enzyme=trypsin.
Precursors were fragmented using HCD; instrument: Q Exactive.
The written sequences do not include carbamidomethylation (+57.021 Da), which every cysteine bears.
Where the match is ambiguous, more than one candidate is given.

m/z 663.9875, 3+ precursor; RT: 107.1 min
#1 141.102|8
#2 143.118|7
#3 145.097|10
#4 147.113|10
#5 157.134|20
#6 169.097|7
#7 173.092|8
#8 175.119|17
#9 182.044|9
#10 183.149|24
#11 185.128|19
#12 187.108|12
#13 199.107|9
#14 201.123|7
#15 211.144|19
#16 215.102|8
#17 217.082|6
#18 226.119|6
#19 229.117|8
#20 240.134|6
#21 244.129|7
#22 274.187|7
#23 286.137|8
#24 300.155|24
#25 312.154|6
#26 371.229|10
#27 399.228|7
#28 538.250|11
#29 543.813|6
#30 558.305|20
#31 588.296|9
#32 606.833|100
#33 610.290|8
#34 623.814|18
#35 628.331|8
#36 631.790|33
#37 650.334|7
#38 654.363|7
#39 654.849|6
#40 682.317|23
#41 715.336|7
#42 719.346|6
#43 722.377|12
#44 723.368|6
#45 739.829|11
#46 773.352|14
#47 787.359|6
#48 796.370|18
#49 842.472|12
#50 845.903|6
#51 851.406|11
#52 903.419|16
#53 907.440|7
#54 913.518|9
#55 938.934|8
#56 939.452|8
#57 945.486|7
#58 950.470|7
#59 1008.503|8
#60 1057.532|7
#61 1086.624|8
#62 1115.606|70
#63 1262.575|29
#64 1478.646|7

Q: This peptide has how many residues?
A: Peptide length = 18 residues.

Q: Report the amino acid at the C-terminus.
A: K = lysine.

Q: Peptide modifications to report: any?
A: No, none.

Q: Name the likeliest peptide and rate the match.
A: LADVIDTPEESDEVDKSK
Est. probability: 99%

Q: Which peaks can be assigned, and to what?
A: 147.11 y1 | 157.13 a2 | 185.13 b2 | 286.14 int. ADV | 300.16 b3 | 371.23 a4 | 399.23 b4 | 631.79 y11(2+) | 682.32 y12(2+) | 739.83 y13(2+) | 787.36 y14-H2O(2+) | 796.37 y14(2+) | 845.90 y15(2+) | 903.42 y16(2+) | 907.44 y8 | 938.93 y17(2+) | 1262.58 y11 | 1478.65 y13

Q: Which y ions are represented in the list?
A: y1, y8, y11, y12, y13, y14, y15, y16 and y17.